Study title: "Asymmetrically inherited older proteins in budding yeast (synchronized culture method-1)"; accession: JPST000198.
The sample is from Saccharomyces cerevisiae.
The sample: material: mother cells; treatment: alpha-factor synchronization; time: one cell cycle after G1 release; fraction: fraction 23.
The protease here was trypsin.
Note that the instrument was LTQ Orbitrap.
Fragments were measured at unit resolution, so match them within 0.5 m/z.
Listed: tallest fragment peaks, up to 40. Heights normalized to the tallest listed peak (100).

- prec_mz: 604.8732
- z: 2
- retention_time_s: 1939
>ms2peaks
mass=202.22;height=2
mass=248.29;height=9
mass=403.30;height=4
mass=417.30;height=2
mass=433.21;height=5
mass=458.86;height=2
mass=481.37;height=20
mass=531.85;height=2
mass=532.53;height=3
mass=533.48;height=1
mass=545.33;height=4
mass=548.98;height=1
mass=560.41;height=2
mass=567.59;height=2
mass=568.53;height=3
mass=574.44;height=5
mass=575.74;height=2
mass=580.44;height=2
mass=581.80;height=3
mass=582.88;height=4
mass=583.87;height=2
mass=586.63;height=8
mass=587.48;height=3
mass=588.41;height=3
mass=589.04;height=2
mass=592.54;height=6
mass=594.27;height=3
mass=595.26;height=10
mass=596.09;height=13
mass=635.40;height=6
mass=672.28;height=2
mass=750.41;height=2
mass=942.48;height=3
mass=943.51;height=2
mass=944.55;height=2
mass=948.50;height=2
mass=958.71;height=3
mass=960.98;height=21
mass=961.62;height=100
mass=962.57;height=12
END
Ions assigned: 635.40 is y6 | 961.62 is y9 | 481.37 is y9++ | 248.29 is b2 | 574.44 is b5 | 596.09 is p-H2O++ | 962.57 is y9 iso1
Call: LK[Label:13C(6)]PNDLVGVNK[Label:13C(6)]
How sure: 0.99
Modifications: a heavy SILAC label on K2 and a heavy SILAC label on K11
Elemental formula: C41[13C]12H93N15O16
Mass error: -0.7 ppm
Explained intensity: 59%
From protein: 26S proteasome regulatory subunit 6A (RPT5, P33297)
Measured neutral mass: 1207.732 Da